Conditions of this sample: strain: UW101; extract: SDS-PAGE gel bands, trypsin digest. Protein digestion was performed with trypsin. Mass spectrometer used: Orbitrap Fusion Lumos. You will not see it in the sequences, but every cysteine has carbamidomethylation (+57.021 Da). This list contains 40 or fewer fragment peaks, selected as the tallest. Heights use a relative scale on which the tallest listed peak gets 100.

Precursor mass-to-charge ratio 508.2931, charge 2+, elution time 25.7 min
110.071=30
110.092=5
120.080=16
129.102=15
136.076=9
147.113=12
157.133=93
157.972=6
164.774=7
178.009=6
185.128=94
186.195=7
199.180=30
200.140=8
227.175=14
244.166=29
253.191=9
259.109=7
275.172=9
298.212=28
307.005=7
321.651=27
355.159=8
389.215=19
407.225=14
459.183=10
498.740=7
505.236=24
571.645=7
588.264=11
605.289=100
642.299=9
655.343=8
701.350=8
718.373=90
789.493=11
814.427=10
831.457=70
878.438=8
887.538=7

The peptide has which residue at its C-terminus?
Lysine (K)

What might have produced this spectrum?
ALLLSENQK
Probability: 99%

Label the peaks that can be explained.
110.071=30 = unknown
110.092=5 = unknown
120.080=16 = unknown
129.102=15 = y1-H2O
136.076=9 = unknown
147.113=12 = y1
157.133=93 = a2
157.972=6 = unknown
164.774=7 = unknown
178.009=6 = unknown
185.128=94 = b2
186.195=7 = unknown
199.180=30 = internal LL-CO
200.140=8 = unknown
227.175=14 = internal LL
244.166=29 = unknown
253.191=9 = unknown
259.109=7 = unknown
275.172=9 = y2
298.212=28 = b3
307.005=7 = unknown
321.651=27 = unknown
355.159=8 = unknown
389.215=19 = y3
407.225=14 = y7-H2O²⁺
459.183=10 = internal SENQ
498.740=7 = unknown
505.236=24 = unknown
571.645=7 = unknown
588.264=11 = y5-NH3
605.289=100 = y5
642.299=9 = unknown
655.343=8 = unknown
701.350=8 = y6-NH3
718.373=90 = y6
789.493=11 = unknown
814.427=10 = y7-NH3
831.457=70 = y7
878.438=8 = unknown
887.538=7 = unknown

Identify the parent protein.
Sulfite reductase (Ferredoxin) (Fjoh_1504, A5FJT6), residues 619 to 627.

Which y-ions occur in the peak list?
y1, y2, y3, y5, y6 and y7.

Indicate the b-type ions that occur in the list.
b2 and b3.

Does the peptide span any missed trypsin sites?
No, none.